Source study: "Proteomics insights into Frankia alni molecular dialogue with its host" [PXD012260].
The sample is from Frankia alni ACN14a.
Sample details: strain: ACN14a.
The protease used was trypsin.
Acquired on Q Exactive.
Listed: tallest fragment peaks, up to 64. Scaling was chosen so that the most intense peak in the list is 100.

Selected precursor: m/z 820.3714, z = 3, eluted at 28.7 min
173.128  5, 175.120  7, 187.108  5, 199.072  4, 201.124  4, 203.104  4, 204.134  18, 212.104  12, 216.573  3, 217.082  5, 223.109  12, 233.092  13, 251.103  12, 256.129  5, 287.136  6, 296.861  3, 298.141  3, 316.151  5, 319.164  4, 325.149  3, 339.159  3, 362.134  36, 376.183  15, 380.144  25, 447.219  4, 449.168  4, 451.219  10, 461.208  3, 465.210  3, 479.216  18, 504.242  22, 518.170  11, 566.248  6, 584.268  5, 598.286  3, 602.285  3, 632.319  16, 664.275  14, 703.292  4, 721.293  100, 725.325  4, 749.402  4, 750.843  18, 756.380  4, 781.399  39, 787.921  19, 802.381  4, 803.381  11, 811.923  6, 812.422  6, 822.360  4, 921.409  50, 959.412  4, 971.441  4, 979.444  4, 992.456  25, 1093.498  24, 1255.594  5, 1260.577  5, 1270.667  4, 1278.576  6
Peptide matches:
* YSEVSGPTSATTGQTATVGC[Carbamidomethyl]GAGDGK | very strong
PTMs: carbamidomethylation on C20 | Elemental formula: C99H159N29O42S | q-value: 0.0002 | From protein: Uncharacterized protein (FRAAL6461, Q0RBU6) | Residues: 258-283 | Taxon: Frankia alni
Peak annotations: 204.134: y2 +GK, 319.164: y3 +D, 376.183: y4 +G, 447.219: y5 +A, 504.242: y6 +G, 664.275: y7 +C[Carbamidomethyl], 721.293: y8 +G, 921.409: y10 +TV, 461.208: y10++, 992.456: y11 +A, 1093.498: y12 +T, 1278.576: y14 +GQ, 251.103: b2 +YS, 380.144: b3 +E, 479.216: b4 +V, 566.248: b5 +S, 979.444: b10, 187.108: y2-NH3, 703.292: y8-H2O, 602.285: y13-H2O++, 1260.577: y14-H2O, 233.092: b2-H2O, 362.134: b3-H2O, 223.109: a2, 451.219: a4, 173.128: internal TV-CO, 199.072: internal SE-H2O, 201.124: internal TV, 203.104: internal TT, 217.082: internal SE, 256.129: internal GPT, 287.136: internal TGQ, 298.141: internal SEV-H2O, 316.151: internal SEV